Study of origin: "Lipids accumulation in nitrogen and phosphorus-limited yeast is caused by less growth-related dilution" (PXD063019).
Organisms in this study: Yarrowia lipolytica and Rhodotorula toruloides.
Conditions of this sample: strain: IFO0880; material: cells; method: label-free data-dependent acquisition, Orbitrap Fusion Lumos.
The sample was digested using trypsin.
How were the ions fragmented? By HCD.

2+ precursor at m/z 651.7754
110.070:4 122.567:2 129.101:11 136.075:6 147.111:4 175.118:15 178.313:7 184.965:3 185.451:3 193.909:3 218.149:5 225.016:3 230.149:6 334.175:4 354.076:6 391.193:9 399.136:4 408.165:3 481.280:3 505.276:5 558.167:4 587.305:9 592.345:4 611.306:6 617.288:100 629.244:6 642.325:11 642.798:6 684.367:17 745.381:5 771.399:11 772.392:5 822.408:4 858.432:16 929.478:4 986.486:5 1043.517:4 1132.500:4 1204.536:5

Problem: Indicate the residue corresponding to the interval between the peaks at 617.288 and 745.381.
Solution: The spacing of 128.093 matches lysine (K), whose residue mass is 128.095.

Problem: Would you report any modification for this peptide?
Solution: Yes. Modification entry: N-ethylmaleimide on C1 and N-ethylmaleimide on C2.

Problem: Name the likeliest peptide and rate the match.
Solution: C[+125.0477]C[+125.0477]TKPESER, 95%

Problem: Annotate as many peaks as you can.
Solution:
175.12,y1
230.15,internal TK
391.19,y3
558.17,b3
617.29,y5
745.38,y6

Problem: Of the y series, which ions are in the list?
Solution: y1, y3, y5 and y6.

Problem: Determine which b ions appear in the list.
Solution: b3.

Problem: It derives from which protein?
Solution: Albumin (ALB, P02769, Bos taurus), residues 460 to 468.